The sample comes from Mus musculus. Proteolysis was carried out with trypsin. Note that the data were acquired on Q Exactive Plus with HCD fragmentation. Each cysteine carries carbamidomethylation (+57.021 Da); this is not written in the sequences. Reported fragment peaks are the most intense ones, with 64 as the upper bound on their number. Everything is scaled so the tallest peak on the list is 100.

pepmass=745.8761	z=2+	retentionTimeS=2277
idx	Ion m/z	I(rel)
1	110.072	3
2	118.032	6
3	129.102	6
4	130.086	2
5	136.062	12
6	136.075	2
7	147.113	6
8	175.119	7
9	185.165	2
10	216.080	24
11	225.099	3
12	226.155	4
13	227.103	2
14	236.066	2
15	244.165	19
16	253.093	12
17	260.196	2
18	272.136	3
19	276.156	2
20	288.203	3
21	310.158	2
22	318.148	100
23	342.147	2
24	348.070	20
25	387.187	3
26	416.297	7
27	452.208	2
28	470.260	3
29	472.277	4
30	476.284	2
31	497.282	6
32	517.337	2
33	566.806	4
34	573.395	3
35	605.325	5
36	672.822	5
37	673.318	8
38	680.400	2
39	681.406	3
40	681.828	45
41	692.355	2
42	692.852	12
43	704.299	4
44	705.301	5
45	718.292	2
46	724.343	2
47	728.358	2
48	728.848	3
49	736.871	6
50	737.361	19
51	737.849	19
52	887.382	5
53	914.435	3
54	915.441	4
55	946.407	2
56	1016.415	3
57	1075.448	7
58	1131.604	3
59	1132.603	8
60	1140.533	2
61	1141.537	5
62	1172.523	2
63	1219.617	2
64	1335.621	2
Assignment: RDSETEVEELRK
Est. probability: 99%
Modified residues: none; Chemical formula: C60H103N19O25; Calculated mass: 1489.7372 Da; Precursor mass error: +0.3 ppm; Matched intensity: 19%; Cleavages seen: 6 of 11; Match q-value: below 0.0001; From protein: Oxidation resistance protein 1 (Oxr1, Q4KMM3); Position in protein: 486-497; Species: Mus musculus
Peak assignments:
mz,ion
129.102,y_1-H2O
130.086,y_1-NH3
147.113,y_1
272.136,b_2
342.147,b_3-NH3
416.297,y_3
566.806,y_9++
672.822,b_11++
673.318,b_11++ isotope
718.292,b_6
736.871,prec-H2O++
737.361,prec-NH3++
946.407,b_8
1075.448,b_9
1132.603,y_9
1219.617,y_10